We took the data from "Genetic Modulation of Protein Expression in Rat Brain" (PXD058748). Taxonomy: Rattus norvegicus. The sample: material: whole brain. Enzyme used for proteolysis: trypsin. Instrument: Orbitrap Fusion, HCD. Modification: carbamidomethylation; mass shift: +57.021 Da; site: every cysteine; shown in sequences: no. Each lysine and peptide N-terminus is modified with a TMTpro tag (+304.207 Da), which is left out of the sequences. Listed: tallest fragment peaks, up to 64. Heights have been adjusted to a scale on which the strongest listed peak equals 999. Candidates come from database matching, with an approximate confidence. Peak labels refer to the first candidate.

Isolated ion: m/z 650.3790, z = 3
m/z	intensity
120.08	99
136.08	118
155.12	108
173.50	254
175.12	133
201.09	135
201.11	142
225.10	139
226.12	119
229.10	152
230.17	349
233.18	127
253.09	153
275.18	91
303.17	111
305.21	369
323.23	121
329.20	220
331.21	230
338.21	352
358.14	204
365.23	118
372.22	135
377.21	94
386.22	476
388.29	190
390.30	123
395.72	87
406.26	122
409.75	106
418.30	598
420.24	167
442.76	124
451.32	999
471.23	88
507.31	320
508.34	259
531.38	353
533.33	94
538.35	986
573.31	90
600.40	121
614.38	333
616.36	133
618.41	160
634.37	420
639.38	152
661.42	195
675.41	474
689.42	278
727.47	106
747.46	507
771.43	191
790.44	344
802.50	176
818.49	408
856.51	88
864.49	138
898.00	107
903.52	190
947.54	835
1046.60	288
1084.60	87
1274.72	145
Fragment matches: y1 +K (451.32), y2 +S (538.35), y3 +H (675.41), y3 2+ (338.21), y4 +D (790.44), y4 2+ (395.72), y5 +L (903.52), b1 +L (418.30), b2 +L (531.38), b3 +S (618.41), b4 +E (747.46), b5 +A (818.49), b6 +E (947.54), b7 +V (1046.60), b9 +LD (1274.72), y3-H2O 2+ (329.20), b3-H2O (600.40), a1 (390.30), int. EA (201.09), int. HS (225.10), int. DH (253.09), tag ion (305.21)
Assignment: LLSEAEVLDHSK
Confidence in the match: 0.99
Modified residues: only the fixed ones; Chemical formula: C74[13C]14H147N17[15N]4O27; Calculated monoisotopic mass: 1948.1126 Da; Protein: Protein O-linked-mannose beta-1,2-N-acetylglucosaminyltransferase 1 (Pomgnt1, Q5XIN7); Measured neutral mass: 1948.115 Da